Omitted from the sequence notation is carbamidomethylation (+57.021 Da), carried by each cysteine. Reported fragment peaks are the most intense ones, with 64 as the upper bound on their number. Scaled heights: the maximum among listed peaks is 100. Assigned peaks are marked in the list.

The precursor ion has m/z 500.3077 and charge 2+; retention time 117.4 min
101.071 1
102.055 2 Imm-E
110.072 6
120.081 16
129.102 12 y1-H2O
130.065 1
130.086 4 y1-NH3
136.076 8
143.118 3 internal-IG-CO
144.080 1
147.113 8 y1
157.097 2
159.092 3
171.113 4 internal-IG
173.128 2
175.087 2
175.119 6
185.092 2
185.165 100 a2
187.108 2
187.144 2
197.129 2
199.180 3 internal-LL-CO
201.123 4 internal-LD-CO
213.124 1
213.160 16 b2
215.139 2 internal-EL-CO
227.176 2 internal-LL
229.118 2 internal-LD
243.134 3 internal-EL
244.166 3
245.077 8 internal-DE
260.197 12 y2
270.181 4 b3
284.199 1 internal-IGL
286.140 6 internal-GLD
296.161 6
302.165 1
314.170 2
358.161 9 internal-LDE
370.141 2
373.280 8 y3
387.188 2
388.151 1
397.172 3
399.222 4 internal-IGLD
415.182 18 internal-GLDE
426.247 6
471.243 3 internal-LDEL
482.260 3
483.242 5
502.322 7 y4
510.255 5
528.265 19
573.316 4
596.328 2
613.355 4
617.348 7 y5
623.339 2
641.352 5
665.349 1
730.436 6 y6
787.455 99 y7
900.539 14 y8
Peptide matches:
1. VIGLDELLK, very strong
Modified residues: none; Molecular formula: C46H82N10O14; Theoretical neutral mass: 998.6012 Da; Error: -0.4 ppm; Explained intensity: 74%; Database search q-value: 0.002; Species: Mus musculus; Neutral mass: 998.601 Da; Cleavage: one end was not made by the enzyme; Stretches of unproven order: none

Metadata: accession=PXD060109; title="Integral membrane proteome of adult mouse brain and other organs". The material is from Mus musculus. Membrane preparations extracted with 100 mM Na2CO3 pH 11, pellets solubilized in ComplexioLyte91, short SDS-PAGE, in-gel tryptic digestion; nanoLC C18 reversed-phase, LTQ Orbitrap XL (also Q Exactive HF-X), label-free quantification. Conditions of this sample: genotype: wild type; material: skeletal muscle; extract: integral membrane fraction (carbonate-extracted); time: adult. Proteolysis was carried out with trypsin.